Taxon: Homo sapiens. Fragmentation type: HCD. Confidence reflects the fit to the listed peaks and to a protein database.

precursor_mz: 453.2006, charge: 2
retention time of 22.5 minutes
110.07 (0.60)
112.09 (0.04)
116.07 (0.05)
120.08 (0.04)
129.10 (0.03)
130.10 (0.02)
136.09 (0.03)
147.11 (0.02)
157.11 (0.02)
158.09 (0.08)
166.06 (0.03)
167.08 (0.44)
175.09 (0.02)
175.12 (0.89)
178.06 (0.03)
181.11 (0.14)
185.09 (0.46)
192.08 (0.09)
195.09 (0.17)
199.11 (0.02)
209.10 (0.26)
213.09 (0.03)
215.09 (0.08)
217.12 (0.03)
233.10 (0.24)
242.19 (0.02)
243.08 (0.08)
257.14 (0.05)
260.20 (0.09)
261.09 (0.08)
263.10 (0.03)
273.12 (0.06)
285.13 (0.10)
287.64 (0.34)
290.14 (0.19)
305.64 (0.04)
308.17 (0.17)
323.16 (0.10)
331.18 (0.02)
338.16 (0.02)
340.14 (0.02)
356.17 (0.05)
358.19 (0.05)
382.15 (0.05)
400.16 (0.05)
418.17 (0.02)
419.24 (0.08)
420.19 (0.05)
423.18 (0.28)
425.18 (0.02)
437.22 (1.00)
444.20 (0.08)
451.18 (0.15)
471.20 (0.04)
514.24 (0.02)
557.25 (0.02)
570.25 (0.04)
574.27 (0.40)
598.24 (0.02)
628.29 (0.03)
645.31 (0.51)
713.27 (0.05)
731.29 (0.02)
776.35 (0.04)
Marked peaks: 175.12 [y1] | 290.14 [y2] | 437.22 [y3] | 574.27 [y4] | 287.64 [y4²⁺] | 645.31 [y5] | 323.16 [y5²⁺] | 776.35 [y6] | 261.09 [b2] | 157.11 [y1-H2O] | 158.09 [y1-NH3] | 273.12 [y2-NH3] | 420.19 [y3-NH3] | 557.25 [y4-NH3] | 628.29 [y5-NH3] | 243.08 [b2-H2O] | 451.18 [b4-H2O] | 598.24 [b5-H2O] | 713.27 [b6-H2O] | 233.10 [a2] | 444.20 [precursor-H2O²⁺] | 181.11 [internal AH-CO] | 209.10 [internal AH] | 257.14 [internal HF-CO] | 263.10 [internal FD] | 285.13 [internal HF] | 340.14 [internal MAH] | 356.17 [internal AHF] | 400.16 [internal HFD] | 471.20 [internal AHFD] | 110.07 [imm. H] | 112.09 [imm. R-NH3] | 120.08 [imm. F]
Best hit: EMAHFDR (0.99)
Molecular formula: C38H56N12O12S
Calculated monoisotopic mass: 904.3861 Da
Precursor mass error: +0.6 ppm
Cleavages seen: 6 of 6
From protein: Catalase (CAT, P04040)
Species: Homo sapiens